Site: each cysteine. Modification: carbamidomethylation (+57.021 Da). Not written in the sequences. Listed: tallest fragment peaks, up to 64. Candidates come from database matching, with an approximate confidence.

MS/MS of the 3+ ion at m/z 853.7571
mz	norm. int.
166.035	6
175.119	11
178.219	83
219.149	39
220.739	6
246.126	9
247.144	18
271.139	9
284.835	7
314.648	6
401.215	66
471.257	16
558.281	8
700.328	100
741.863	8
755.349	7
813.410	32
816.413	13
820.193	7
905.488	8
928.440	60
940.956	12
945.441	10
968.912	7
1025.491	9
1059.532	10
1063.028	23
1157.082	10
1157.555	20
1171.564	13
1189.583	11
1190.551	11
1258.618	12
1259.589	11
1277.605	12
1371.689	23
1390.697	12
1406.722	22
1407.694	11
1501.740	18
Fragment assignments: 175.119 is y1; 401.215 is y3; 700.328 is y6; 813.410 is y7; 928.440 is y8; 1501.740 is y12; 940.956 is y15 2+; 1063.028 is y17 2+; 1157.082 is y19 2+; 247.144 is b2; 816.413 is b7; 945.441 is b8; 1189.583 is b10; 1171.564 is b10-H2O; 1371.689 is b12-H2O; 219.149 is a2; 471.257 is int LK[+114.0429]D
Suggested sequence: FVSTPFHEIMSLK[+114.0429]DLPSDPER
Posterior probability: 99%
Competing matches: none
Modified residues: a diglycine remnant of ubiquitin on K13
Mass error: +0.8 ppm
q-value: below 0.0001
Neutral mass: 2558.249 Da
Order taken from the database: F1-V2, S3-T4, P5-F6, S11-K13, P16-D18, P19-E20

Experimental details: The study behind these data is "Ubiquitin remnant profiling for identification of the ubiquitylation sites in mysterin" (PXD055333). Sample: Homo sapiens. The sample: strain: HEK293T; material: cells; genotype: mysterin RING finger mutant (H4014N) overexpression; extract: K-ε-GG ubiquitin remnant peptide enrichment. The protein sample was treated with trypsin for digestion. Peptides were fragmented with HCD and the spectra were recorded on Orbitrap Fusion Lumos.